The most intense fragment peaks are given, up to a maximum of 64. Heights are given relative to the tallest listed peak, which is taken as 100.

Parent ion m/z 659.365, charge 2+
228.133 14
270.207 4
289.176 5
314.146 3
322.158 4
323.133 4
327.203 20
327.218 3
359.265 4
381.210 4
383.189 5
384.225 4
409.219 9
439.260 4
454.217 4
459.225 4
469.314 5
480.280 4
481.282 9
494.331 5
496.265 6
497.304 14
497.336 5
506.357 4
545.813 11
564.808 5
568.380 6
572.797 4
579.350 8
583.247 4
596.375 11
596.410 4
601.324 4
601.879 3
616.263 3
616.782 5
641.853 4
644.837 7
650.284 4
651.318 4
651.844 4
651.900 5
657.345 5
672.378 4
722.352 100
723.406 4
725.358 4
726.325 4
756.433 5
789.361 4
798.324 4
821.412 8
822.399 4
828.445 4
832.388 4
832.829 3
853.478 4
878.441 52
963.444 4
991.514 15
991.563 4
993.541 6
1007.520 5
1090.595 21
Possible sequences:
1. VQVLGVPSEAYR - high
Mods: none; Molecular formula: C59H96N16O18; Monoisotopic mass: 1316.7089 Da; Intensity explained: 58%; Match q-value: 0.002; Species: Homo sapiens; Stretches of unproven order: V1-Q2, P7-E9, A10-R12
Peak assignments: 722.352 -> y6 | 878.441 -> y8 | 1090.595 -> y10 | 327.203 -> b3 | 991.514 -> y9 | 497.304 -> b5 | 228.133 -> b2 | 596.375 -> b6 | 409.219 -> y3 | 821.412 -> y7 | 579.350 -> b6-NH3 | 496.265 -> y9²⁺ | 568.380 -> a6 | 469.314 -> a5 | 480.280 -> b5-NH3 | 601.324 -> y11-NH3²⁺

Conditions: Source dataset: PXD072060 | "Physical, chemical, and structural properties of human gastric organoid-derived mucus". The study covers Homo sapiens and Sus scrofa domesticus. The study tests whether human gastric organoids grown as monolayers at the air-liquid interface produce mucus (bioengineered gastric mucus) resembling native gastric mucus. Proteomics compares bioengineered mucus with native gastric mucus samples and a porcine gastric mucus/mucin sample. Cleaved with trypsin. Note that the instrument was Bruker Daltonics timsTOF series.